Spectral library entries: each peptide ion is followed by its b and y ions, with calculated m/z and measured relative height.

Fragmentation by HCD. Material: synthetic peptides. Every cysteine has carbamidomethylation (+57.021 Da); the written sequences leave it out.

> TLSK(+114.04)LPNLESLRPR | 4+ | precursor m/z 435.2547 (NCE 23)
  508.6266, 100 y12+++
  541.3093, 80 y9++
  361.2086, 28 y9+++
  597.8513, 18 y10++
  215.1390, 17 b2
  435.7614, 15 y7++
  492.7829, 13 y8++
  489.6157, 10 b12+++
  434.7480, 7 b7++
  546.3213, 7 y13+++
  329.2001, 4 b5++
  379.2194, 4 y6++
  479.6159, 4 y11+++
  657.3930, 4 b5
  544.3090, 2 b4
  272.6581, 1 b4++
  314.6981, 1 y5++
  398.9033, 1 y10+++

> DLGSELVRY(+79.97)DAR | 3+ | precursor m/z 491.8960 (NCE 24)
  623.2848, 100 y10++
  229.1183, 8 b2
  594.7740, 7 y9++
  246.1561, 6 y2
  486.7368, 2 y7++
  551.2581, 2 y8++
  430.1947, 1 y6++

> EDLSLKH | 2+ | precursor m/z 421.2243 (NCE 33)
  156.0768, 100 y1
  484.2878, 31 y4
  245.0768, 16 b2
  284.1717, 15 y2
  397.2558, 10 y3
  299.1896, 7 y5++
  597.3719, 7 y5
  242.6475, 4 y4++
  356.7030, 4 y6++
  712.3988, 2 y6
  686.3719, 1 b6

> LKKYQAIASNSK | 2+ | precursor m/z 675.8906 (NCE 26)
  555.3011, 100 y10++
  981.5000, 66 y9
  1109.5950, 56 y10
  619.3409, 43 y6
  242.1863, 42 b2
  818.4366, 29 y8
  690.3781, 25 y7
  506.2569, 21 y5
  533.3446, 18 b4
  845.5244, 18 b7
  435.2198, 16 y4
  370.2813, 14 b3
  916.5615, 11 b8
  732.4403, 10 b6
  661.4032, 7 b5
  1003.5935, 6 b9
  1117.6365, 5 b10
  147.1128, 4 y1

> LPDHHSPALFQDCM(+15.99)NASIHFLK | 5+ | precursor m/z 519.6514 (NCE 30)
  484.7511, 100 b9++
  428.2090, 88 b8++
  558.2853, 42 b10++
  744.4403, 38 y6
  855.4108, 31 b8
  544.3242, 29 y4
  968.4948, 27 b9
  407.2653, 24 y3
  147.1128, 22 y1
  538.7815, 19 y9++
  618.7968, 17 y10++
  676.3103, 17 y11++
  929.5203, 17 y8
  260.1969, 16 y2
  815.4774, 15 y7
  622.3146, 14 b11++
  687.3209, 14 b6
  465.2638, 13 y8++
  657.4083, 13 y5
  679.8280, 13 b12++
  412.8670, 10 y10+++
  372.7238, 9 y6++
  408.2423, 9 y7++
  344.1641, 8 b6++
  600.2889, 6 b5
  211.1441, 5 b2
  272.6657, 3 y4++
  1076.5558, 3 y9
  326.1711, 2 b3
  329.2078, 2 y5++
  392.6905, 2 b7++
  415.2121, 2 b11+++

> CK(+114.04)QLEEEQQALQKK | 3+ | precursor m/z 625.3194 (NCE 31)
  587.3875, 100 y5
  672.3619, 85 y11++
  736.3912, 81 y12++
  715.4461, 80 y6
  516.3504, 51 y4
  615.8199, 50 y10++
  773.3610, 49 b5
  902.4036, 47 b6
  644.3185, 46 b4
  531.2344, 43 b3
  843.5047, 42 y7
  275.2078, 40 y2
  403.1758, 37 b2
  147.1128, 33 y1
  403.2664, 33 y3
  1031.4463, 31 b7
  551.2986, 29 y9++
  486.7773, 26 y8++
  972.5472, 25 y8
  422.2560, 22 y7++
  516.2267, 22 b7++
  679.8039, 22 b10++
  451.7055, 19 b6++
  1101.5898, 19 y9
  1159.5048, 14 b8
  580.2560, 13 b8++
  857.4601, 13 y13++
  387.1842, 8 b5++
  1230.6324, 8 y10
  358.2267, 6 y6++
  294.1974, 4 y5++
  322.6629, 4 b4++
  258.6788, 2 y4++
  266.1208, 2 b3++

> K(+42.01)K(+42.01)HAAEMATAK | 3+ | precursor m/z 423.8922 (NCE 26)
  478.2773, 100 b3
  650.3178, 81 y6
  521.2752, 77 y5
  375.2007, 76 b6++
  275.1608, 72 b4++
  390.2347, 65 y4
  749.3940, 57 b6
  310.6794, 55 b5++
  549.3143, 47 b4
  721.3549, 45 y7
  620.3515, 43 b5
  147.1128, 42 y1
  239.6423, 37 b3++
  319.1976, 35 y3
  550.2819, 35 y10++
  440.7209, 29 b7++
  218.1499, 28 y2
  476.2395, 23 b8++
  465.2291, 18 y9++
  341.2183, 17 b2
  792.3920, 14 y8
  880.4346, 14 b7
  526.7633, 6 b9++
  261.1412, 5 y5++
  951.4717, 5 b8

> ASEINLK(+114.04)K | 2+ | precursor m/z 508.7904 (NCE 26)
  616.3777, 100 y4
  729.4617, 70 y5
  858.5043, 49 y6
  288.1190, 37 b3
  473.2718, 29 y7++
  159.0764, 26 b2
  389.2507, 24 y2
  502.3347, 23 y3
  147.1128, 14 y1
  401.2031, 12 b4
  429.7558, 12 y6++
  945.5364, 11 y7
  870.4680, 10 b7
  365.2345, 4 y5++
  515.2460, 4 b5
  628.3301, 4 b6

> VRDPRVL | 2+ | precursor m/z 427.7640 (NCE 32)
  484.3242, 100 y4
  371.2037, 84 b3
  312.6824, 5 b5++
  256.1768, 4 b2
  132.1019, 3 y1
  599.3511, 2 y5